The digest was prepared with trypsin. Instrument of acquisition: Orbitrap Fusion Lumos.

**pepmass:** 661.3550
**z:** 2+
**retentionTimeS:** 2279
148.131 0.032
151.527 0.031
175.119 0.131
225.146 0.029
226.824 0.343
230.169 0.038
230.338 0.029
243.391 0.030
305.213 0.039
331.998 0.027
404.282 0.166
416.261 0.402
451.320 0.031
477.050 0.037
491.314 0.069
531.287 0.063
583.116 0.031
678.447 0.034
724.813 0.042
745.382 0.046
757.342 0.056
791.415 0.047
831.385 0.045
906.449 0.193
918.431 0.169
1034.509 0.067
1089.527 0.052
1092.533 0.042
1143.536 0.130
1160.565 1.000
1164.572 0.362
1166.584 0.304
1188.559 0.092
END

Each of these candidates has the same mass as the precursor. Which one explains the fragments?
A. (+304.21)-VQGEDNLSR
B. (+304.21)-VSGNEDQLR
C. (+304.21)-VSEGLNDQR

B; (+304.21)-VSGNEDQLR. Per candidate, the matched b and y ions number 3 for A, 10 for B and 5 for C.

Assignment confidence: almost certain
Fragment ions: y1 = 175.12, y3 = 416.26, y4 = 531.29, y7 = 831.39, y8 = 918.43, b1 = 404.28, b2 = 491.31, b5 = 791.42, b6 = 906.45, b7 = 1034.51, y6-NH3 = 757.34, cleaved tag = 305.21